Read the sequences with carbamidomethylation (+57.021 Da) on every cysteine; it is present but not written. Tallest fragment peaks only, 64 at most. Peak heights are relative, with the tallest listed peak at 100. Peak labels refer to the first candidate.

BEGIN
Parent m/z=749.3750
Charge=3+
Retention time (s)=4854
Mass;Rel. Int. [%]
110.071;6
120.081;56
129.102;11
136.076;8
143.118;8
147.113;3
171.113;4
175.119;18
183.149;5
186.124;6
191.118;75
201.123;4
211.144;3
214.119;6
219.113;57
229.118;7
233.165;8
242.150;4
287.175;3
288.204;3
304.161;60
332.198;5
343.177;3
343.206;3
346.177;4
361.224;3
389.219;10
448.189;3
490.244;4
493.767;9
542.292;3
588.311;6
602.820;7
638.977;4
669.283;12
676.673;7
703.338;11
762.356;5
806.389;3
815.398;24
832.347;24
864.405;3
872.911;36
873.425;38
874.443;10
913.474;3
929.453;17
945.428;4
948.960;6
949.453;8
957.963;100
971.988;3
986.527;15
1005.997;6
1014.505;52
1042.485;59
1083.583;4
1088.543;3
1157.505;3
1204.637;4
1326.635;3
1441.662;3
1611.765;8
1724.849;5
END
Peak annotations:
imm F	120.081
imm Y	136.076
int LG-CO	143.118
int LG	171.113
y1	175.119
int PI-CO	183.149
a2	191.118
int ID-CO	201.123
int PI	211.144
b2	219.113
int ID	229.118
y2	304.161
b3	332.198
a4	361.224
b4	389.219
b11(2+)	602.820
y16(3+)	638.977
y5	669.283
y17(3+)	676.673
y13-H2O(2+)	806.389
y13(2+)	815.398
y6	832.347
y14-NH3(2+)	864.405
y14(2+)	872.911
y15(2+)	929.453
y7	945.428
y16-H2O(2+)	948.960
y16-NH3(2+)	949.453
y16(2+)	957.963
b17(2+)	971.988
y17-NH3(2+)	1005.997
y17(2+)	1014.505
y8	1042.485
y9	1157.505
b11	1204.637
y13-H2O	1611.765
Proposed peptide: AFLGIDSTRKDPIYSYDER
Posterior probability: 99%
Also possible: none
Calculated monoisotopic mass: 2245.1015 Da
Precursor error: +0.7 ppm
Cleavages seen: 12 of 18
From protein: Retinal-specific phospholipid-transporting ATPase ABCA4 (ABCA4, F1MWM0)

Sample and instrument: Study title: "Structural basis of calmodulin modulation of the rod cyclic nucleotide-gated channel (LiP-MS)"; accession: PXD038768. Sample: Bos taurus. Conditions of this sample: material: rod outer segment membranes. The digesting enzyme was trypsin. How were the spectra acquired? On Orbitrap Exploris 480, using HCD.